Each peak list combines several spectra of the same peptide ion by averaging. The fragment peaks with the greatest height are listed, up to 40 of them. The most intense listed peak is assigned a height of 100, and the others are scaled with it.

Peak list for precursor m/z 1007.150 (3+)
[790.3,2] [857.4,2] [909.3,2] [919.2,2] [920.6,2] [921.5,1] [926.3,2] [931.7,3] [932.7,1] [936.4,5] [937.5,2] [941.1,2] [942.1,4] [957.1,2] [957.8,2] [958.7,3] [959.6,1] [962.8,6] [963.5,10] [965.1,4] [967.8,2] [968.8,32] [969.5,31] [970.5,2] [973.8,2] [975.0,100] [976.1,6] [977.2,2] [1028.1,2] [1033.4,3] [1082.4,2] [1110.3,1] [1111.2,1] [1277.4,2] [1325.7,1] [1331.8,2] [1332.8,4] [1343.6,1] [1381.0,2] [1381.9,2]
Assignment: IKQNEEDIS(ph)GNDEHLLNSSIKGKENK
Conf.: 0.25
Other possibilities: IKQNEEDISGNDEHLLNSS(ph)IKGKENK (prob. 0.20); IKQNEEDISGNDEHLLNS(ph)SIKGKENK (prob. 0.15); none of these (prob. 0.40)
Assigned peaks (first sequence):
mz,ion
942.1,y17^2
963.5,y25-H2O^3
969.5,y25^3
975.0,precursor-H3PO4^3

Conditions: The sample originates from Plasmodium falciparum. Fragmentation was carried out by CID. The fragment scans are low resolution (about ±0.5 m/z).